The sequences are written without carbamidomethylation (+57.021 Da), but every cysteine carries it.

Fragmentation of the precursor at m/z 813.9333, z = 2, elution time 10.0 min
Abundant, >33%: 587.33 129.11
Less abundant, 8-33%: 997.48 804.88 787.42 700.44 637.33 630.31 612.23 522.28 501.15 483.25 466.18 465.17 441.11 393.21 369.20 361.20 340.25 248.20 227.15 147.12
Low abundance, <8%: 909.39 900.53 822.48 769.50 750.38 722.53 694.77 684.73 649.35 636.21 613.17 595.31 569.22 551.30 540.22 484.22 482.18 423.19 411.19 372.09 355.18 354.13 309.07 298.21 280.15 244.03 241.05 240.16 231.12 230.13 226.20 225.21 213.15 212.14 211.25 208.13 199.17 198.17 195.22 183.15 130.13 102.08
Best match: EEKNEPLSLPELTK, 0.99
Precursor error: +0.5 ppm
Bonds covered: 9 of 13
Precursor neutral mass: 1625.852 Da
Order taken from the database: E1-N4, P10-E11
Peak identities: y1 at 147.12; y2 at 248.20; y3 at 361.20; y5 at 587.33; y6 at 700.44; y7 at 787.42; y8 at 900.53; y9 at 997.48; b4 at 501.15; b5 at 630.31; y1-H2O at 129.11; y2-H2O at 230.13; y7-H2O at 769.50; b3-H2O at 369.20; b4-H2O at 483.25; b5-H2O at 612.23; b7-H2O at 822.48; b8-H2O at 909.39; a1 at 102.08; p-H2O^2+ at 804.88

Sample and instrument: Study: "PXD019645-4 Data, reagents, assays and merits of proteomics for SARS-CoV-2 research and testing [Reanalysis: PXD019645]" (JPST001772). Spectral libraries for DIA and PRM assays of viral proteins were also generated. Protein digestion was performed with trypsin. Run on Orbitrap Fusion Lumos. Expect fragment mass errors of up to 0.5 m/z.